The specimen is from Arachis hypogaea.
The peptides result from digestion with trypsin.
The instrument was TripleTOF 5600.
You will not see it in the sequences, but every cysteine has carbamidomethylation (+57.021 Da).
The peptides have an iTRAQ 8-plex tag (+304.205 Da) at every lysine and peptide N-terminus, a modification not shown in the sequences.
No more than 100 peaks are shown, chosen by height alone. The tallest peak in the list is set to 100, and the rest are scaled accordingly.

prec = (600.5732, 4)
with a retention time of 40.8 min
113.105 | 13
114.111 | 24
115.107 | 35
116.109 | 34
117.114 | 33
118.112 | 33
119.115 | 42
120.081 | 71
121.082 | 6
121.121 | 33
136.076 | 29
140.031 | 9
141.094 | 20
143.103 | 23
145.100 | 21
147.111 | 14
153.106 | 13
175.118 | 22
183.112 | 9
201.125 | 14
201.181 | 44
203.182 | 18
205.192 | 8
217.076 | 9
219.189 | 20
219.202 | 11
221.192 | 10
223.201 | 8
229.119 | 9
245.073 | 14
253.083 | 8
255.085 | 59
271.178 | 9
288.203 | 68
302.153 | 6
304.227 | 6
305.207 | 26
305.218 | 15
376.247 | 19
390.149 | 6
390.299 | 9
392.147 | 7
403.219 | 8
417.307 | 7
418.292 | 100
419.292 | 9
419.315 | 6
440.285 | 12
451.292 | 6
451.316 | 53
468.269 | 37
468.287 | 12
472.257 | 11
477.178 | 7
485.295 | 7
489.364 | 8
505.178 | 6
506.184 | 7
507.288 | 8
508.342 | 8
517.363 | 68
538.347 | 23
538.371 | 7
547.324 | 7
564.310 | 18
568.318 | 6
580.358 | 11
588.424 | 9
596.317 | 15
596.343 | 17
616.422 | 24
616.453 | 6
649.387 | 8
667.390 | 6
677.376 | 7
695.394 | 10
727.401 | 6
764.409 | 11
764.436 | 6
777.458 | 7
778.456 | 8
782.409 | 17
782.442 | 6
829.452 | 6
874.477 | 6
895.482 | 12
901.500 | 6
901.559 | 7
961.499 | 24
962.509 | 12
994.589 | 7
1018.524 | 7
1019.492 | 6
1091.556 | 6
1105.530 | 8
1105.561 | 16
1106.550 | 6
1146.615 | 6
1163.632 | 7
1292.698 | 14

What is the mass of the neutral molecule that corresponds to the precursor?
Neutral mass = 4 × (m/z − 1.00728) = 2398.264 Da.

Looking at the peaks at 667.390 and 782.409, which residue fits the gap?
The gap is 115.019, which matches aspartate (D), residue mass 115.027.

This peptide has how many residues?
Residues: 16.

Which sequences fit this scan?
IVVGNNFDEIVLDESK [0.99]

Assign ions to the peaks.
418.292 -> b1; 517.363 -> b2; 451.316 -> y1; 119.115 -> reporter ion; 115.107 -> reporter ion; 116.109 -> reporter ion; 118.112 -> reporter ion; 121.121 -> reporter ion; 117.114 -> reporter ion; 305.207 -> intact tag; 114.111 -> reporter ion; 616.422 -> b3; 538.347 -> y2; 782.409 -> y4; 596.343 -> p-NH3⁴⁺; 1292.698 -> b9; 113.105 -> reporter ion; 895.482 -> y5; 764.409 -> y4-H2O; 588.424 -> a3; 419.292 -> b1 13C; 390.299 -> a1; 489.364 -> a2; 649.387 -> y3-H2O; 506.184 -> NFDE internal; 1163.632 -> b8; 392.147 -> FDE internal; 994.589 -> y6; 901.559 -> b6; 1146.615 -> b8-NH3; 667.390 -> y3